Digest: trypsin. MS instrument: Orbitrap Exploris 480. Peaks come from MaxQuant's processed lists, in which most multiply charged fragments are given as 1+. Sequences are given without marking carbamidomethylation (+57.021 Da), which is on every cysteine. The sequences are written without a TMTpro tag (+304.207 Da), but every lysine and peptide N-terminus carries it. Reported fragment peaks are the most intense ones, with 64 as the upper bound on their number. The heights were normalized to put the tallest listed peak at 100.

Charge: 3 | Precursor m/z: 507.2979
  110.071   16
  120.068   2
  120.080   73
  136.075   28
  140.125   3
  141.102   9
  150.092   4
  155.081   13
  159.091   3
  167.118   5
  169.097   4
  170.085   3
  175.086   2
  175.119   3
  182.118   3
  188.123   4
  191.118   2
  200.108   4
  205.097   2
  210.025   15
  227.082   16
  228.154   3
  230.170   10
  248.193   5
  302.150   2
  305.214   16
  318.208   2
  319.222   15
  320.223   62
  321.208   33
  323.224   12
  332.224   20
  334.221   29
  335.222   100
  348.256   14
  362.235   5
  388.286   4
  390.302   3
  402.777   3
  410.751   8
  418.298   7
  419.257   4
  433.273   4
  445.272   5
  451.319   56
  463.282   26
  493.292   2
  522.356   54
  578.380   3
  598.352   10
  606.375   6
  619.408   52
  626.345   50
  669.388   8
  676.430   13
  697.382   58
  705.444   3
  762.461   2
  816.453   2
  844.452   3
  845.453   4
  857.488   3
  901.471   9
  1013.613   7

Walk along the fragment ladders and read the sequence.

A neutral mass of 1518.872 Da follows from the precursor at m/z 507.2979 with charge 3+.

y-ion series, C-terminus onward, starting at 19.018 (water plus a proton):
y1 451.319: +432.301 = K(+304.21)
y2 522.356: +71.037 = A
y3 619.408: +97.052 = P
y4 676.430: +57.022 = G
Remaining mass between the last y ion and MH+: 843.45 = a stretch that the mass alone does not identify

b series, read from the N-terminus, starting from a proton (1.007):
b1 362.235: +361.228 = G with the terminal +304.21
b2 463.282: +101.047 = T
b3 626.345: +163.063 = Y
b4 697.382: +71.037 = A
b5 844.452: +147.070 = F
b6 901.471: +57.019 = G
Mass difference, last b ion to MH+ minus H2O: 600.40 = a stretch that the mass alone does not identify

GTYAFGPAK, calculated mass 1518.869 Da, is the peptide that was matched.

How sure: secure
Fragment annotation: {"451.319": "y1+", "522.356": "y2+", "619.408": "y3+", "676.430": "y4+", "362.235": "b1+", "463.282": "b2+", "626.345": "b3+", "697.382": "b4+", "844.452": "b5+", "901.471": "b6+", "445.272": "b2-H2O+", "598.352": "a3+", "669.388": "a4+", "816.453": "a5+", "141.102": "int PA-CO", "155.081": "int GP", "169.097": "int PA", "205.097": "int FG", "302.150": "int FGP", "120.080": "F immonium", "136.075": "Y immonium", "305.214": "intact tag"}